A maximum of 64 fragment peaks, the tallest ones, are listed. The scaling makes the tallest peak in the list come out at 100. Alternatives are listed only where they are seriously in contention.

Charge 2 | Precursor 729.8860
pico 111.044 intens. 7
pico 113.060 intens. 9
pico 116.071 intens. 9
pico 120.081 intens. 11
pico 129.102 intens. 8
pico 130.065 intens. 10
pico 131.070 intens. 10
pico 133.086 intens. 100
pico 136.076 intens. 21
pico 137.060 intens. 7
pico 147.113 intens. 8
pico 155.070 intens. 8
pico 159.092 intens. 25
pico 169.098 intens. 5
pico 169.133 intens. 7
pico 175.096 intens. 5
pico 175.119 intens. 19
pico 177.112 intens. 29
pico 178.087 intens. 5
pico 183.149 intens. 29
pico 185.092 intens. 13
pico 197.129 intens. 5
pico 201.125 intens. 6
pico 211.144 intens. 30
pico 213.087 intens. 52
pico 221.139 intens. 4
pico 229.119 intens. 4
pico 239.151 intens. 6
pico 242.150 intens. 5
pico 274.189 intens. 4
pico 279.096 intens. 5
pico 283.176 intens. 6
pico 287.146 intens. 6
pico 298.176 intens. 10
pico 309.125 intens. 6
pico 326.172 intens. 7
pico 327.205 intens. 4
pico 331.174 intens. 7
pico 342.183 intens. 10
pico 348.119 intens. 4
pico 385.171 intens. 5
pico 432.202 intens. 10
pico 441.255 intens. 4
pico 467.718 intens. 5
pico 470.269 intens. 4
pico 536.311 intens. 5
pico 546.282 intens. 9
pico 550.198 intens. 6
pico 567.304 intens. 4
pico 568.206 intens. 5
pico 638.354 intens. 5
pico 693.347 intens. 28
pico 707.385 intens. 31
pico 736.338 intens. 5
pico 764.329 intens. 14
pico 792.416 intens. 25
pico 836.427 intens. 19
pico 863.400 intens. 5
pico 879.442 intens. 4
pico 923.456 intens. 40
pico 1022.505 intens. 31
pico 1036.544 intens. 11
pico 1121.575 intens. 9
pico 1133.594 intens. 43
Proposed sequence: [Delta:H(2)C(2)]-EGLPLMVFANWR (0.90)
Mods: an acetaldehyde adduct on the N-terminus | Monoisotopic mass: 1457.7489 Da | Explained intensity: 37% | Backbone bonds with an ion: 8 of 11 | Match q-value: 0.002 | Source protein: Acetyl-CoA carboxylase 1 (ACACA, Q13085) | Protein positions: 2036-2047 | Organism: Homo sapiens
What each peak is:
- b2, 213.09
- y9, 1133.59
- y7, 923.46
- y5, 693.35
- y6, 792.42
- imm W, 159.09
- y1, 175.12
- a2, 185.09
- y8, 1036.54
- imm F, 120.08
- internal PLM, 342.18
- a3, 298.18
- y4, 546.28
- b3, 326.17
- b5, 536.31
- internal PLMV, 441.26
- y9^2+, 567.30

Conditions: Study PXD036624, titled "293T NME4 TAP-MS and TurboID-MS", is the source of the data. The sample was prepared from Homo sapiens. Experimental condition: strain: HEK293T; material: cells; treatment: bait: NME4. Protein cleavage by trypsin. Mass spectrometer Q Exactive HF, fragmentation HCD.